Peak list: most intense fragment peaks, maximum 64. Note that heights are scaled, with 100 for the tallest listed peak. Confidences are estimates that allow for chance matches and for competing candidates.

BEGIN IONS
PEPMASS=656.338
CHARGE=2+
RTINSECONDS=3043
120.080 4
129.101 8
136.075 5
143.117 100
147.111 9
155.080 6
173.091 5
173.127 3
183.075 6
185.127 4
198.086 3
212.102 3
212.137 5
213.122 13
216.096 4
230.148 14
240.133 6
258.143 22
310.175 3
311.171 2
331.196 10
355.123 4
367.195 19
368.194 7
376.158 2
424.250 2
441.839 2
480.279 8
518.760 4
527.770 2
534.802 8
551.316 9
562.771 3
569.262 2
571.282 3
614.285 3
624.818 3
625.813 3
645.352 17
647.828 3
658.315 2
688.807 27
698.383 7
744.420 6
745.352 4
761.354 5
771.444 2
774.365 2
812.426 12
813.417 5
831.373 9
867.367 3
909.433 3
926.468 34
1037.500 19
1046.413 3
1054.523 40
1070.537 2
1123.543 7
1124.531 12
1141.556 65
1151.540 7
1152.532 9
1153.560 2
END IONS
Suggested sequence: [Carbamidomethyl]-LSQNNFALGYK
Conf.: 60%
Neutral mass: 1310.661 Da
Labelled peaks:
120.080 imm. F
129.101 y1-H2O+
136.075 imm. Y
143.117 a1+
147.111 y1+
185.127 internal AL
198.086 internal SQ-H2O
216.096 internal SQ
230.148 a2+
240.133 b2-H2O+
258.143 b2+
310.175 y2+
367.195 y3+
368.194 b3-H2O+
376.158 internal NNF
480.279 y4+
527.770 y9++
551.316 y5+
562.771 y10-NH3++
571.282 y10++
614.285 b5+
698.383 y6+
761.354 b6+
812.426 y7+
909.433 y8-NH3+
926.468 y8+
1037.500 y9-NH3+
1054.523 y9+
1123.543 y10-H2O+
1124.531 y10-NH3+
1141.556 y10+

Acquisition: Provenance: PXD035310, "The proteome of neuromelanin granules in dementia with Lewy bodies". Source species: Homo sapiens. enzyme=trypsin. Instrument: Orbitrap Fusion Lumos (fragmentation by HCD).